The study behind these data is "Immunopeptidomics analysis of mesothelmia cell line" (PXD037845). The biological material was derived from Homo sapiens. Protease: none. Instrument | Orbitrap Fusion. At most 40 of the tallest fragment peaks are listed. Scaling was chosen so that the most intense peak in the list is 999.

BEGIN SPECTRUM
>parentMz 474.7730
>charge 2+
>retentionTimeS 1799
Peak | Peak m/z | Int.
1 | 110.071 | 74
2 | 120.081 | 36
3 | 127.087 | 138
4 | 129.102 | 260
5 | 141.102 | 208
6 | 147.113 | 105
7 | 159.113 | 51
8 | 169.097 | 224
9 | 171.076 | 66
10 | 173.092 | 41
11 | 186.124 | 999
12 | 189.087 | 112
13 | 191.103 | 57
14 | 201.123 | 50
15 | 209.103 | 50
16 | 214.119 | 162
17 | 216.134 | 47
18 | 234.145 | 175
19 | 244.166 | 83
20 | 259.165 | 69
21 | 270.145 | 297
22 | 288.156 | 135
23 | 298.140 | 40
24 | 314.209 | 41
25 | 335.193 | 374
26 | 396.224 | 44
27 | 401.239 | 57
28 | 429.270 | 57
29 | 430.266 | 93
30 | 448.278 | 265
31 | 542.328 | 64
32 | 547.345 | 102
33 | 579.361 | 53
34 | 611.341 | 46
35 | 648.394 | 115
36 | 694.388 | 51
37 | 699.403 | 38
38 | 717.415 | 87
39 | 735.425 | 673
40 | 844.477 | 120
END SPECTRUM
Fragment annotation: 129.102 -> y1-18 | 147.113 -> y1 | 171.076 -> int ST-18 | 186.124 -> a2 | 189.087 -> int ST | 201.123 -> int TV | 214.119 -> b2 | 216.134 -> y2-18 | 234.145 -> y2 | 270.145 -> int VST-18 | 288.156 -> int VST | 314.209 -> int TVL | 335.193 -> y3 | 401.239 -> int STVL | 430.266 -> y4-18 | 448.278 -> y4 | 547.345 -> y5 | 648.394 -> y6 | 717.415 -> y7-18 | 735.425 -> y7
What it could be:
#1 NVSTVLTSK	99%
Mods: none | Elemental formula: C40H73N11O15 | Precursor mass error: +2.8 ppm | Intensity explained: 73% | Bond coverage: 7 of 8 | Protein: Hemoglobin subunit alpha (HBA, P01966) | Residues: 132-140 | Protein's organism: Bos taurus